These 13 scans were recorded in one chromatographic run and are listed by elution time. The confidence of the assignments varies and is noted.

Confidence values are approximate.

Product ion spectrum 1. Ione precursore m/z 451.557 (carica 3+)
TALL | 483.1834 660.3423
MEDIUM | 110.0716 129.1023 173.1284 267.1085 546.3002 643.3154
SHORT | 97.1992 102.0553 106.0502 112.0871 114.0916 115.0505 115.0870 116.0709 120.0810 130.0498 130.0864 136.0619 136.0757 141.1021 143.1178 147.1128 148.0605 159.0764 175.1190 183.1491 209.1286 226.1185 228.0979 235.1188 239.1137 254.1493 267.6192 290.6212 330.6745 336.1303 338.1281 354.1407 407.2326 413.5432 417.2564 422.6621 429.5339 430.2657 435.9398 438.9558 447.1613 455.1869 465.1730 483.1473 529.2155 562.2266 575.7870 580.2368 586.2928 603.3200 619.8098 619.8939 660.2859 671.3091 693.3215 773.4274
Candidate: HESEPLNEK(+114.04)R - 99%
Bond coverage: 8 of 9
Peak annotations: E immonium at 102.0553 | H immonium at 110.0716 | R-NH3 immonium at 112.0871 | y1 at 175.1190 | a2 at 239.1137 | b2 at 267.1085 | b5++ at 290.6212 | y4++ at 330.6745 | b3-H2O at 336.1303 | b3 at 354.1407 | y2 at 417.2564 | a4 at 455.1869 | b4-H2O at 465.1730 | b4 at 483.1834 | y3 at 546.3002 | b5-H2O at 562.2266 | b5 at 580.2368 | y4-NH3 at 643.3154 | y4 at 660.3423 | b6 at 693.3215 | y5 at 773.4274

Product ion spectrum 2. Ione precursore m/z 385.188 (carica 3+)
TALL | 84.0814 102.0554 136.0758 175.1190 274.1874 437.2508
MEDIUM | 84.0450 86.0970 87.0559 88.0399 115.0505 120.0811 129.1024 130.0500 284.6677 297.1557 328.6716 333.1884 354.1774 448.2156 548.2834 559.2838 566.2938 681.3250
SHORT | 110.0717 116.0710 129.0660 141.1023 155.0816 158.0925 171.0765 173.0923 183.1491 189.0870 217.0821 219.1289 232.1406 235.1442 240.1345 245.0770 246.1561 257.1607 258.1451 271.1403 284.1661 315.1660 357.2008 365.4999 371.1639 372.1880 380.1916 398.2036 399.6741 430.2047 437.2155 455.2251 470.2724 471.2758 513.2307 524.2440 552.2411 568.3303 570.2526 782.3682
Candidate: EK(+114.04)TDEYVR - 99%
Bond coverage: 6 of 7
Peak annotations: E-H2O immonium at 84.0450 | D immonium at 88.0399 | a1 at 102.0554 | Y immonium at 136.0758 | y1-NH3 at 158.0925 | y1 at 175.1190 | int(TD-CO) at 189.0870 | int(TD) at 217.0821 | y3++ at 219.1289 | int(DE) at 245.0770 | y2-NH3 at 257.1607 | y2 at 274.1874 | b2-H2O at 354.1774 | b2 at 372.1880 | y3 at 437.2508 | b3-H2O at 455.2251 | y4-H2O at 548.2834 | y4 at 566.2938 | b4-H2O at 570.2526 | y5 at 681.3250 | y6 at 782.3682

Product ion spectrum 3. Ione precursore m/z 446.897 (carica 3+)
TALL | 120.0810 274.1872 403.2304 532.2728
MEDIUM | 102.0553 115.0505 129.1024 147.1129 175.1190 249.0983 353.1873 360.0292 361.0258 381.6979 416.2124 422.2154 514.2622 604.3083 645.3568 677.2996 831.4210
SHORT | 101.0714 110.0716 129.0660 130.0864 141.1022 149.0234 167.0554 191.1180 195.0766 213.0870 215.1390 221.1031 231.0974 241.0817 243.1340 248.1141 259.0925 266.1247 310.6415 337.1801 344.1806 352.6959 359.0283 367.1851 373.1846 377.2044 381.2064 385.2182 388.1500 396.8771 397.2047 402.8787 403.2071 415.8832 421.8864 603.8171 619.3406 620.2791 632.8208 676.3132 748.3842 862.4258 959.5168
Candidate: QHK(+114.04)GELEEVR - 99%
Bond coverage: 7 of 9
Peak annotations: a1 at 101.0714 | E immonium at 102.0553 | H immonium at 110.0716 | y1 at 175.1190 | int(EL-CO) at 215.1390 | int(EE-CO) at 231.0974 | int(EE-H2O) at 241.0817 | int(EL) at 243.1340 | b2-H2O at 248.1141 | b2-NH3 at 249.0983 | int(EE) at 259.0925 | b2 at 266.1247 | y2 at 274.1872 | y3-H2O at 385.2182 | y3 at 403.2304 | y7++ at 416.2124 | y4-H2O at 514.2622 | y4 at 532.2728 | y5 at 645.3568 | b5-H2O at 676.3132 | b5-NH3 at 677.2996 | y7 at 831.4210

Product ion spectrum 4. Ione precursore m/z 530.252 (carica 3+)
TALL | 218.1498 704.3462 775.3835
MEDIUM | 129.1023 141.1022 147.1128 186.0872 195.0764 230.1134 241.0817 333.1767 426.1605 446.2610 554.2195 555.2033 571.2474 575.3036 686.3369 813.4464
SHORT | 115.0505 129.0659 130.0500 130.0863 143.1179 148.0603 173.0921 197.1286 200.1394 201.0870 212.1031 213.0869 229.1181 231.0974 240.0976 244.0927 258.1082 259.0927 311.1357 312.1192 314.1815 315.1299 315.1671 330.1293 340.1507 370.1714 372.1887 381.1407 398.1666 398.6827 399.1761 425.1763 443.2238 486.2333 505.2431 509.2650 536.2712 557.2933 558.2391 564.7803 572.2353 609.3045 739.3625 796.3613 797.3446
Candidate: QEANEK(+114.04)AEEIDAK - 99%
Bond coverage: 9 of 12
Peak annotations: y1-H2O at 129.1023 | y1-NH3 at 130.0863 | y1 at 147.1128 | int(EA-CO) at 173.0921 | int(AN) at 186.0872 | y2-H2O at 200.1394 | int(EA) at 201.0870 | y2 at 218.1498 | int(ID) at 229.1181 | a2 at 230.1134 | int(EE-CO) at 231.0974 | b2-H2O at 240.0976 | b2-NH3 at 241.0817 | int(NE) at 244.0927 | b2 at 258.1082 | int(EE) at 259.0927 | b3-H2O at 311.1357 | b3-NH3 at 312.1192 | int(K(+114.04)A) at 314.1815 | int(EAN) at 315.1299 | y3-H2O at 315.1671 | int(AEE) at 330.1293 | y3 at 333.1767 | int(EK(+114.04)) at 372.1887 | b6-H2O++ at 398.6827 | b6-NH3++ at 399.1761 | b4-H2O at 425.1763 | b4-NH3 at 426.1605 | int(EK(+114.04)A) at 443.2238 | y4 at 446.2610 | int(NEK(+114.04)) at 486.2333 | y8++ at 509.2650 | b5-H2O at 554.2195 | b5-NH3 at 555.2033 | y5-H2O at 557.2933 | y9-H2O++ at 564.7803 | b5 at 572.2353 | y5 at 575.3036 | y6-H2O at 686.3369 | y6 at 704.3462 | y7 at 775.3835 | b6-H2O at 796.3613 | b6-NH3 at 797.3446

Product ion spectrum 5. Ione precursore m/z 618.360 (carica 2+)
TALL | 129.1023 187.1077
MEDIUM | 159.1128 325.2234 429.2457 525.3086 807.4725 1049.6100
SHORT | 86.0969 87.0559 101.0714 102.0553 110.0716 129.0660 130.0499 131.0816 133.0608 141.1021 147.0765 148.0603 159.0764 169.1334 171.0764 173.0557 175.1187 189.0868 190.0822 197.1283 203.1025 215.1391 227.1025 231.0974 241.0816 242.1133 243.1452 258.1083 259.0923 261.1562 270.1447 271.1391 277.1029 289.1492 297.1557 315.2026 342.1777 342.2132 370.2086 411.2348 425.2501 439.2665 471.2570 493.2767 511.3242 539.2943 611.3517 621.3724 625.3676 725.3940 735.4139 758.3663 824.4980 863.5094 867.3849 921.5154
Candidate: SVK(+114.04)PAQPVKPA - 95%
Bond coverage: 5 of 10
Peak annotations: Q immonium at 101.0714 | a2 at 159.1128 | int(PV-CO) at 169.1334 | b2 at 187.1077 | int(PV) at 197.1283 | int(PAQ) at 297.1557 | y3 at 315.2026 | int(PVK) at 325.2234 | int(VK(+114.04)) at 342.2132 | b3-H2O at 411.2348 | b3 at 429.2457 | int(VK(+114.04)P) at 439.2665 | int(PAQPV) at 493.2767 | y5 at 511.3242 | b9++ at 525.3086 | int(K(+114.04)PAQ) at 539.2943 | int(PAQPVK) at 621.3724 | b6 at 725.3940 | y8 at 807.4725 | b8 at 921.5154 | b9 at 1049.6100

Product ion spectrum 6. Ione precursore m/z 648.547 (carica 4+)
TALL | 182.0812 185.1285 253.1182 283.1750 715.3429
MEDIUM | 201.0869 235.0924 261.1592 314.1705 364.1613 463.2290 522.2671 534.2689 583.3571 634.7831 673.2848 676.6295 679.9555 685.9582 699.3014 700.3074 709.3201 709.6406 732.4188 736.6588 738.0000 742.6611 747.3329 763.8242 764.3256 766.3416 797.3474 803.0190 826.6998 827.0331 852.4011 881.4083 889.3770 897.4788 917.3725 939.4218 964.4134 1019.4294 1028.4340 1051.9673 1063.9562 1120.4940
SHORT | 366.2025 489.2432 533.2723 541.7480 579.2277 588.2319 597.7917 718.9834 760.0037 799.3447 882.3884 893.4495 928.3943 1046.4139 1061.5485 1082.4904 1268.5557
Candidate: no peptide assigned

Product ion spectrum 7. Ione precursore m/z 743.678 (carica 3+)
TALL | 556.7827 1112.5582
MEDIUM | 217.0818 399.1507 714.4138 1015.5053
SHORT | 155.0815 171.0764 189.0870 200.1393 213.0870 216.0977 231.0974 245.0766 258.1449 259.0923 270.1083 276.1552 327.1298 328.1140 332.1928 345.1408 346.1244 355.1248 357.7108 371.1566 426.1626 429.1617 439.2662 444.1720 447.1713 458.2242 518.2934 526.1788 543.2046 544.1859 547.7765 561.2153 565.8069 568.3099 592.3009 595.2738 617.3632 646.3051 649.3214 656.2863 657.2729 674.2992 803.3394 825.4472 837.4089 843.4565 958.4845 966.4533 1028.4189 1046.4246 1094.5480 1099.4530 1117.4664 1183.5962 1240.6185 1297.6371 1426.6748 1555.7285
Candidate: TDETNIEEGGAPGDEPVK(+114.04)EK - 99%
Bond coverage: 17 of 19
Peak annotations: int(PG) at 155.0815 | a2 at 189.0870 | int(ET-H2O) at 213.0870 | int(TN) at 216.0977 | b2 at 217.0818 | int(ET) at 231.0974 | int(DE) at 245.0766 | y2-H2O at 258.1449 | int(EE) at 259.0923 | int(PGD) at 270.1083 | y2 at 276.1552 | int(ETN-H2O) at 327.1298 | b3-H2O at 328.1140 | int(ETN) at 345.1408 | b3 at 346.1244 | y5++ at 357.7108 | int(PGDE) at 399.1507 | b4-H2O at 429.1617 | int(PVK(+114.04)) at 439.2662 | b4 at 447.1713 | int(ETNI) at 458.2242 | y3 at 518.2934 | b5-H2O at 543.2046 | b5-NH3 at 544.1859 | y9-H2O++ at 547.7765 | y9++ at 556.7827 | b5 at 561.2153 | int(EPVK(+114.04)) at 568.3099 | y10++ at 592.3009 | int(PGDEPV) at 595.2738 | y4 at 617.3632 | a6 at 646.3051 | y12++ at 649.3214 | b6-H2O at 656.2863 | b6-NH3 at 657.2729 | b6 at 674.2992 | y5 at 714.4138 | b7 at 803.3394 | y6-H2O at 825.4472 | y6 at 843.4565 | y7 at 958.4845 | y8 at 1015.5053 | b10-H2O at 1028.4189 | b10 at 1046.4246 | y9-H2O at 1094.5480 | b11-H2O at 1099.4530 | y9 at 1112.5582 | b11 at 1117.4664 | y10 at 1183.5962 | y11 at 1240.6185 | y12 at 1297.6371 | y13 at 1426.6748 | y14 at 1555.7285

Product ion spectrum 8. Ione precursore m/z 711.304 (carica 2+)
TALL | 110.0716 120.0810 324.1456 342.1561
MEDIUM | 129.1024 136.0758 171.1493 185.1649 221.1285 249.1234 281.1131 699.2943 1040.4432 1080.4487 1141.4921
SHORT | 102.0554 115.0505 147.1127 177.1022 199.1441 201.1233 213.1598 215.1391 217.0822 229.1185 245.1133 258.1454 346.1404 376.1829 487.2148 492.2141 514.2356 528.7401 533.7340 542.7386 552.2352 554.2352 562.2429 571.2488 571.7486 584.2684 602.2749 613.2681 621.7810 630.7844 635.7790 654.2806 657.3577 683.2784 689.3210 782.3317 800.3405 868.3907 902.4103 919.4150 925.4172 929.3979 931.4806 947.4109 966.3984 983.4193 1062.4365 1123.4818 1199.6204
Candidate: GFHPDEK(+114.04)DTFD - 99%
Bond coverage: 6 of 10
Peak annotations: E immonium at 102.0554 | H immonium at 110.0716 | F immonium at 120.0810 | a2 at 177.1022 | int(DT) at 217.0822 | int(TF-CO) at 221.1285 | int(TF) at 249.1234 | y2 at 281.1131 | b3-H2O at 324.1456 | b3 at 342.1561 | int(DEK(+114.04)) at 487.2148 | b5 at 554.2352 | b9-H2O++ at 562.2429 | b9++ at 571.2488 | int(PDEK(+114.04)) at 584.2684 | b10-H2O++ at 635.7790 | b6 at 683.2784 | int(PDEK(+114.04)D) at 699.2943 | int(PDEK(+114.04)DT) at 800.3405 | b7 at 925.4172 | b8 at 1040.4432 | y8-H2O at 1062.4365 | y8 at 1080.4487 | b9-H2O at 1123.4818 | b9 at 1141.4921

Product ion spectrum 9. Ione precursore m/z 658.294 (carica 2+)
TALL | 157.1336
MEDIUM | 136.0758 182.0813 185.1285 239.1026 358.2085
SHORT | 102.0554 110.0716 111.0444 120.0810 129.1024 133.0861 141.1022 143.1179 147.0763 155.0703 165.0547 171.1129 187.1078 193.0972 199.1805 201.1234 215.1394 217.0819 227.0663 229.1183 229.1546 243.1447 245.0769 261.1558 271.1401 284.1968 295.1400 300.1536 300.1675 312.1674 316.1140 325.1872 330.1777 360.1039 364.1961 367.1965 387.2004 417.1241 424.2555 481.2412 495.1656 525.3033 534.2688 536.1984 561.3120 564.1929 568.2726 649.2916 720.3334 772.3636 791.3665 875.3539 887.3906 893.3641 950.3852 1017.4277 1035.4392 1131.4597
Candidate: K(+114.04)NFTDAEDVY - 80%
Peak annotations: E immonium at 102.0554 | F immonium at 120.0810 | Y immonium at 136.0758 | y1 at 182.0813 | parent-H2O++ at 649.2916 | b5 at 720.3334 | b6 at 791.3665 | b8-H2O at 1017.4277 | b8 at 1035.4392

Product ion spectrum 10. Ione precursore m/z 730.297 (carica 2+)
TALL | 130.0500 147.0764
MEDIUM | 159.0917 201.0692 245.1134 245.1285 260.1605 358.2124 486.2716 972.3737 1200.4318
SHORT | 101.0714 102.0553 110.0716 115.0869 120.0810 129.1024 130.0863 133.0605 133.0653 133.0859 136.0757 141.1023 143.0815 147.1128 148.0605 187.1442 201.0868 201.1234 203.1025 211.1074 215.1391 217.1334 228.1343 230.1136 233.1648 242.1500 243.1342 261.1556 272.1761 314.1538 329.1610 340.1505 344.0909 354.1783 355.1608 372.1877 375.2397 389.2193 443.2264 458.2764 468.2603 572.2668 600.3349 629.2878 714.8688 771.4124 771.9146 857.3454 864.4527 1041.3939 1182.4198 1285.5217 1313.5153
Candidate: K(+114.04)EAEGC(+125.05)DC(+125.05)LQ - 99%
Bond coverage: 8 of 9
Peak annotations: Q immonium at 101.0714 | E immonium at 102.0553 | y1-NH3 at 130.0500 | y1 at 147.0764 | int(EA) at 201.0868 | y2-H2O at 242.1500 | y2-NH3 at 243.1342 | y2 at 260.1605 | int(C(+125.05)D) at 344.0909 | b2-H2O at 354.1783 | b2-NH3 at 355.1608 | b2 at 372.1877 | b3 at 443.2264 | b4 at 572.2668 | b5 at 629.2878 | b6 at 857.3454 | b7 at 972.3737 | b8-H2O at 1182.4198 | b8 at 1200.4318 | a9 at 1285.5217 | b9 at 1313.5153

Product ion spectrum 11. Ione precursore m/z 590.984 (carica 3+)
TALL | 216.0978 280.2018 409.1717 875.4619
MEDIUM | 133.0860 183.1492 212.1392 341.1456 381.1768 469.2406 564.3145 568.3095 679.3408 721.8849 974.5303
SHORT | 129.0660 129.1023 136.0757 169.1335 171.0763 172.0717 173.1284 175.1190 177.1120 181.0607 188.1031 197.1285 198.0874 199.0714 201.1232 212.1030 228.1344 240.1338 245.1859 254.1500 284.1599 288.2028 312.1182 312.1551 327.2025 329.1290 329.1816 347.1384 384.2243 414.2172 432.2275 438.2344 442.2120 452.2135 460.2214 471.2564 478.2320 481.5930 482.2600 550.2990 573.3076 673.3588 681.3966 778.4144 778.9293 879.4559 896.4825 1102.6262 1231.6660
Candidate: TNLPNEKVPVDFEIR - 99%
Bond coverage: 12 of 14
Peak annotations: int(VP-CO) at 169.1335 | y1 at 175.1190 | a2 at 188.1031 | int(VP) at 197.1285 | b2-H2O at 198.0874 | b2-NH3 at 199.0714 | int(PN) at 212.1030 | b2 at 216.0978 | int(NL) at 228.1344 | y2 at 288.2028 | b3-NH3 at 312.1551 | b3 at 329.1816 | int(PNE) at 341.1456 | y7++ at 438.2344 | int(PNEK) at 469.2406 | int(NEKV) at 471.2564 | y12+++ at 481.5930 | y4 at 564.3145 | int(PNEKV) at 568.3095 | y11++ at 673.3588 | y5 at 679.3408 | y12++ at 721.8849 | y6 at 778.4144 | y7 at 875.4619 | b8-NH3 at 879.4559 | b8 at 896.4825 | y8 at 974.5303 | y9 at 1102.6262 | y10 at 1231.6660

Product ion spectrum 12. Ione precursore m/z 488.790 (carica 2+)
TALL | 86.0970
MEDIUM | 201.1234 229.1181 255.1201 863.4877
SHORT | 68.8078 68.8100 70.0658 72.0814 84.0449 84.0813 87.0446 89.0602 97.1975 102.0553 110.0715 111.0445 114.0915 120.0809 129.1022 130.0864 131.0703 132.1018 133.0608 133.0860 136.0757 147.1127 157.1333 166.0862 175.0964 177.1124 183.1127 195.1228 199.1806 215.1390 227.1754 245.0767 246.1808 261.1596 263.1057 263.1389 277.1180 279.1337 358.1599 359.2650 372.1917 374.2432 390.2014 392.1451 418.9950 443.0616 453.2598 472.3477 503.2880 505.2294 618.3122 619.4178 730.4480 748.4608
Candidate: LDEFLIVK - 99%
Bond coverage: 7 of 7
Peak annotations: V immonium at 72.0814 | E-H2O immonium at 84.0449 | K-NH3 immonium at 84.0813 | L/I immonium at 86.0970 | E immonium at 102.0553 | F immonium at 120.0809 | y1-H2O at 129.1022 | y1-NH3 at 130.0864 | y1 at 147.1127 | int(LI-CO) at 199.1806 | a2 at 201.1234 | int(LI) at 227.1754 | b2 at 229.1181 | int(DE) at 245.0767 | y2 at 246.1808 | int(FL) at 261.1596 | int(EF) at 277.1180 | b3 at 358.1599 | y3 at 359.2650 | int(EFL-H2O) at 372.1917 | int(FLI) at 374.2432 | int(EFL) at 390.2014 | int(DEF) at 392.1451 | y4 at 472.3477 | int(EFLI) at 503.2880 | b4 at 505.2294 | b5 at 618.3122 | y5 at 619.4178 | y6-H2O at 730.4480 | y6 at 748.4608 | y7 at 863.4877

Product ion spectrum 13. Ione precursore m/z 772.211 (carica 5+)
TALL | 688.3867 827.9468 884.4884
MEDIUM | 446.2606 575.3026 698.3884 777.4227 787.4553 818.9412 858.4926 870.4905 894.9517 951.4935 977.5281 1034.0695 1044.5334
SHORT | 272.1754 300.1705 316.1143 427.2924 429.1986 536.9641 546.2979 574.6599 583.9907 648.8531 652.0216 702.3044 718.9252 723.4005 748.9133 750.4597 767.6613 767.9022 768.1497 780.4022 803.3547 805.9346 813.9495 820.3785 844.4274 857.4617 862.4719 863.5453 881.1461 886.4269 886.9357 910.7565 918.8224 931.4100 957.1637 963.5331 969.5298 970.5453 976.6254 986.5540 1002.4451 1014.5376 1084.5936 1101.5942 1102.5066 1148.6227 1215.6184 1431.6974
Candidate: FC(+125.05)DAFNIPIITLVDVPGFLPGTAQEYGGIIRHGAK via the M+2 peak - 25%
Peak annotations: int(ITLV) at 427.2924 | y9-NH3++ at 446.2606 | y21+++ at 723.4005 | y16-H2O++ at 818.9412 | y16++ at 827.9468 | y17++ at 884.4884 | y19-H2O++ at 977.5281 | y21++ at 1084.5936

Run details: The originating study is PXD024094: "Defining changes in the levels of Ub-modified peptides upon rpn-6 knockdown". The sample was obtained from Caenorhabditis elegans. Worms lysed in urea, trypsin digested, diGly (K-ε-GG) antibody enrichment of Ub-peptides, C18 StageTip cleanup, label-free LC-MS/MS on Q Exactive Plus. The sample: material: whole worms; genotype: wild type; time: day 5 of adulthood; extract: diGly (K-ε-GG) peptide enrichment; treatment: rpn-6 RNAi. Protein digestion was performed with trypsin. Fragmentation: HCD.